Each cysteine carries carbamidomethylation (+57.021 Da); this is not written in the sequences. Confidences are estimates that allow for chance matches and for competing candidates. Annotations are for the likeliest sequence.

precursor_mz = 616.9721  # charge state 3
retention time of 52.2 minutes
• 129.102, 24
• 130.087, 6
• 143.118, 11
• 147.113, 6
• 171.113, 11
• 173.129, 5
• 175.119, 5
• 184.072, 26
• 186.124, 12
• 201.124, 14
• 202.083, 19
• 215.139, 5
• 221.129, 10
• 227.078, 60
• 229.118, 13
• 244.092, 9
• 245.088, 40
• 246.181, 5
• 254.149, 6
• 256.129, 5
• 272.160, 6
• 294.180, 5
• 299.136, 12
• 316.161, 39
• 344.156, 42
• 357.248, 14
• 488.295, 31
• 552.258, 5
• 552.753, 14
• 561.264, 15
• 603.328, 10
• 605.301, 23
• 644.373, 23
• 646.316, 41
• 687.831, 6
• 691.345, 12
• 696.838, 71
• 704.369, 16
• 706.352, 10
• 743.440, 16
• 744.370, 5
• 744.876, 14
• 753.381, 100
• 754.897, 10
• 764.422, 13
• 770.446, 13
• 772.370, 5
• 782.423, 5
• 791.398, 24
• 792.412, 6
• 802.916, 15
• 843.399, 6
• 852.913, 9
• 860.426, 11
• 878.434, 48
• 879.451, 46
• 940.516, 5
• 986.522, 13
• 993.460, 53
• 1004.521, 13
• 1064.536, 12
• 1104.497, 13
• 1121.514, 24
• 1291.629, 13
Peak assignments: 753.38 y14^2; 696.84 y13^2; 227.08 b2-18; 993.46 y9; 878.43 y8; 344.16 b3; 646.32 y12^2; 245.09 b2; 316.16 a3; 488.30 y4; 791.40 y7; 1121.51 y10; 129.10 y1-18; 704.37 y6; 802.92 y15^2; 561.26 y10^2; 201.12 y2-17; 744.88 y14-17^2; 552.75 y10-17^2; 1104.50 y10-17; 1291.63 y12; 171.11 GL internal; 143.12 GL-28 internal; 860.43 y8-18; 603.33 y5; 244.09 QD internal; 147.11 y1; 272.16 LTG internal; 130.09 y1-17; 254.15 LTG-18 internal; 687.83 y13-18^2; 843.40 b16-17^2; 744.37 y14-18^2; 215.14 LT internal; 552.26 y10-18^2
Best hit: [Carbamyl]-SNVLTGLQDSSTDNRAK (99%)
Theoretical neutral mass: 1847.8973 Da | Precursor error: -1.5 ppm | Neutral mass: 1847.894 Da | Stretches of unproven order: S1-N2, G6-L7, N14-A16

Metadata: Sampled organism(s): Homo sapiens. Sample details: strain: U2OS; treatment: hydroxyurea; time: 2 h; extract: His10-SUMO-2 conjugate purification (denaturing). Protein digestion was performed with trypsin. The experiment used HCD for fragmentation.